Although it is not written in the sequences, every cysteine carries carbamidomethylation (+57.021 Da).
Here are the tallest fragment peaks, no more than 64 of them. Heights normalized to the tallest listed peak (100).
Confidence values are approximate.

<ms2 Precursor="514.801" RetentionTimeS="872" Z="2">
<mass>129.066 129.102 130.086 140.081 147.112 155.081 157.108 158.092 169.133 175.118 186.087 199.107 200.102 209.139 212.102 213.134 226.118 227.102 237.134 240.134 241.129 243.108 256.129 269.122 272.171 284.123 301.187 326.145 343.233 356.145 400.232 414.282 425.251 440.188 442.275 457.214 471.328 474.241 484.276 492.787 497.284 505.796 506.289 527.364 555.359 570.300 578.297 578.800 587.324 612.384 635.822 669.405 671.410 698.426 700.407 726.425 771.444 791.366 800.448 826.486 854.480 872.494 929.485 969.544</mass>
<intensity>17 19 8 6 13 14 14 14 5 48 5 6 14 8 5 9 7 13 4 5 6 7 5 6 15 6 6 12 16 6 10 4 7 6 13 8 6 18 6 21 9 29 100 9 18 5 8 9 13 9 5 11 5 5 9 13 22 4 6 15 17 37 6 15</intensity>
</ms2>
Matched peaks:
y1 +R 175.12
y5 474.24
y6 +L 587.32
y7 +L 700.41
y8 +A 771.44
y9 +T 872.49
b4 442.28
b5 +L 555.36
b6 +G 612.38
b7 +G 669.41
b8 +G 726.43
b9 +Q 854.48
y1-H2O 157.11
y1-NH3 158.09
y5-NH3 457.21
y6-NH3 570.30
b2-NH3 241.13
b4-NH3 425.25
a4 414.28
a5 527.36
a8 698.43
a9 826.49
precursor-H2O^2 505.80
precursor-NH3^2 506.29
GQ internal 186.09
GGQ internal 243.11
Peptide matches:
* RTALLGGGQR (confidence 0.99)
Formula: C42H77N17O13 | Source protein: Propionyl-CoA carboxylase beta chain, mitochondrial (PCCB, P05166)

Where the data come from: The sample comes from Homo sapiens. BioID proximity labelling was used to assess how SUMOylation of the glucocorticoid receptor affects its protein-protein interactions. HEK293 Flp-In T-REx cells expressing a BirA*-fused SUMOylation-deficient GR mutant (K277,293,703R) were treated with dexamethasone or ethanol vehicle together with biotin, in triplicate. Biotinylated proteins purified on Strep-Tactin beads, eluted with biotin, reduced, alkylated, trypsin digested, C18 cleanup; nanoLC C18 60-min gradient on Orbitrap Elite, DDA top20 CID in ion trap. Sample details: strain: Flp-In 293 T-REx; material: cells; genotype: BirA*-GR3KR SUMOylation-deficient glucocorticoid receptor (K277,293,703R), tetracycline-inducible; treatment: dexamethasone; time: 6 h; extract: Strep-Tactin biotin pull-down. Proteolytic enzyme: trypsin. Instrument = LTQ Orbitrap Elite; fragmentation = HCD.